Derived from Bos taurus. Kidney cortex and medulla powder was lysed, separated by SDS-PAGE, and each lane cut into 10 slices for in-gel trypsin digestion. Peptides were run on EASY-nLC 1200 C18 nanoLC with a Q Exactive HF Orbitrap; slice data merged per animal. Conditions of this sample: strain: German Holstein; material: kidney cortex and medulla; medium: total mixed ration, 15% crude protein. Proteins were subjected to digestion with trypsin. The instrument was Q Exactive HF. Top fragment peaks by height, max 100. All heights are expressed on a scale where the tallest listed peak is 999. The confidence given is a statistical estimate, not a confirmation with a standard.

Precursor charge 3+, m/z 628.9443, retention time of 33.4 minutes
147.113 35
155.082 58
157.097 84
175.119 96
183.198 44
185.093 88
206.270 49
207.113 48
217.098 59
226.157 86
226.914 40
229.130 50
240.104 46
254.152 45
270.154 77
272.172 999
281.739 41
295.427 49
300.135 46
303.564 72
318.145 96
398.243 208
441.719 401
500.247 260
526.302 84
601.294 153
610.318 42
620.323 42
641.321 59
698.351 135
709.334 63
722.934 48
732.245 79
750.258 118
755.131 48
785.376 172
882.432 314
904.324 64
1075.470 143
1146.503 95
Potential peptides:
1) M(ox)EEESGAPGVPSGN(deam)GAPGPK, probability 0.90
Molecular formula: C77H121N21O32S
Explained intensity: 37%
Cleavages seen: 9 of 19
Protein: Heterogeneous nuclear ribonucleoprotein M (HNRNPM, A0A3Q1MJD5)
Location: 18-37
Organism: Bos taurus
Observed mass: 1883.811 Da
Residues whose order the peaks leave open: M1-A7, P8-G9, G15-A16, P17-P19
Fragment annotation: y1 = 147.113; y2-H2O = 226.157; y4 = 398.243; y10++ = 441.719; y6 = 526.302; y7 = 641.321; y8 = 698.351; b7-H2O = 732.245; b7 = 750.258; y9 = 785.376; y10 = 882.432; b9 = 904.324